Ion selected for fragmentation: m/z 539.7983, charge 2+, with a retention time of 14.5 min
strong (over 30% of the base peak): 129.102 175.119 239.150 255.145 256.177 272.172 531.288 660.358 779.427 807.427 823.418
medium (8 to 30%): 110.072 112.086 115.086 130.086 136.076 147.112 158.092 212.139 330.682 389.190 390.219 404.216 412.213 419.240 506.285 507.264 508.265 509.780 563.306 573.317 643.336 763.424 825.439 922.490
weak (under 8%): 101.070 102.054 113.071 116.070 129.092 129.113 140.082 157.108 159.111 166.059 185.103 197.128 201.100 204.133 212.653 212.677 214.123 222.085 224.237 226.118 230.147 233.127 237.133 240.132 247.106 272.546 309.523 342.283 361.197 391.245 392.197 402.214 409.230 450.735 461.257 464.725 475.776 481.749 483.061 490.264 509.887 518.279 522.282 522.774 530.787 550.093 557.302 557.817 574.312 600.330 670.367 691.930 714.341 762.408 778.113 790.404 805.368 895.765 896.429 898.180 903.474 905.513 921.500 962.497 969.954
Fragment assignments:
175.119 y1
272.172 y2
409.230 y3
506.285 y4
563.306 y5
660.358 y6
330.682 y6 2+
823.418 y7
412.213 y7 2+
490.264 y8 2+
256.177 b2
419.240 b3
573.317 b5
670.367 b6
807.427 b7
404.216 b7 2+
157.108 y1-H2O
158.092 y1-NH3
255.145 y2-NH3
643.336 y6-NH3
962.497 y8-NH3
481.749 y8-NH3 2+
239.150 b2-NH3
402.214 b3-NH3
790.404 b7-NH3
391.245 a3
779.427 a7
531.288 precursor-NH3 2+
110.072 H immonium
112.086 R-NH3 immonium
129.113 R immonium
136.076 Y immonium
Candidate: VRYPGPHPR
Est. probability: 99%
Mods: none; Share of listed intensity explained: 62%; Stretches of unproven order: none

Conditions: The sample: run type: standard. Fragmented using HCD. Origin: chemical peptide synthesis.